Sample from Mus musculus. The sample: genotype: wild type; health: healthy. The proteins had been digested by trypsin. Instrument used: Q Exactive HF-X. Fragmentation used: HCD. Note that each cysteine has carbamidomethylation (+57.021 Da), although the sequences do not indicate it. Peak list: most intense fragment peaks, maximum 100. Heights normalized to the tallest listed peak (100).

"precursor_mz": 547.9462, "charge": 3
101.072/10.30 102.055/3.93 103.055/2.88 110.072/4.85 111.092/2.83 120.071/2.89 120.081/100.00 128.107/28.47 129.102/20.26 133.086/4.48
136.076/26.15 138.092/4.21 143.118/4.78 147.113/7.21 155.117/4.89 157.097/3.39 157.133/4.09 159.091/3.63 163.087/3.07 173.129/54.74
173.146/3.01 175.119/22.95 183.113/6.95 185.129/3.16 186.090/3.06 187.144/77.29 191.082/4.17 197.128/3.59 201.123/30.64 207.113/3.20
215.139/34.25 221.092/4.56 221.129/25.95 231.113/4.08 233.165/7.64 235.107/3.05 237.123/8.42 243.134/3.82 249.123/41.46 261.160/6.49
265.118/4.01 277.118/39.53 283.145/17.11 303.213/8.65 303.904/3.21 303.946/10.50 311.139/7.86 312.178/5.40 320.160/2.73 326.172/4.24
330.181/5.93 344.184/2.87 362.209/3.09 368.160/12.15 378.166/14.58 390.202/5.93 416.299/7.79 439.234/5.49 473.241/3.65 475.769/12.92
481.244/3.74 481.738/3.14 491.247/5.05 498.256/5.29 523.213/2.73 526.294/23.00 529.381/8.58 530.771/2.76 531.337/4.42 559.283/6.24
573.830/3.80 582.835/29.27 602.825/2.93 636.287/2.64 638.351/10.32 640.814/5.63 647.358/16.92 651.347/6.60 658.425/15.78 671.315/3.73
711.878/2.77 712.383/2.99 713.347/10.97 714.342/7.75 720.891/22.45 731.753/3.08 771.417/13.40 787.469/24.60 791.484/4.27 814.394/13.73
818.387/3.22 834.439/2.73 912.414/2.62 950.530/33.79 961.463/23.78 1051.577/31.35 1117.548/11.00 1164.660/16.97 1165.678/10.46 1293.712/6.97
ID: TLFYGVFTSQWHR (almost certain, 99%)
Modified residues: none
Elemental formula: C79H108N20O19
Calculated monoisotopic mass: 1640.8100 Da
Precursor mass error: +4.1 ppm
Share of listed intensity explained: 34%
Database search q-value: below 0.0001
From protein: Semaphorin-4B (Sema4b, Q62179)
Position in protein: 325-337
Neutral mass: 1640.817 Da
Marked peaks:
- 101.072: immonium Q
- 110.072: immonium H
- 120.081: immonium F
- 136.076: immonium Y
- 159.091: immonium W
- 175.119: y1
- 187.144: a2
- 197.128: b2-H2O
- 215.139: b2
- 312.178: y2
- 320.160: internal YGV
- 362.209: b3
- 368.160: internal FYG
- 481.244: y7++
- 498.256: y3
- 530.771: y8++
- 559.283: y9++
- 640.814: y10++
- 713.347: y5
- 714.342: y11++
- 814.394: y6
- 961.463: y7
- 1117.548: y9
Another precursor seems to contribute: VTFELTYEELLKR (3+, m/z 547.64): b2 201.123, y2 303.213, y3 416.299, y4 529.381, y5 658.425, y6 787.469, y7 950.530, y8 1051.577, y9 1164.660, y10 1293.712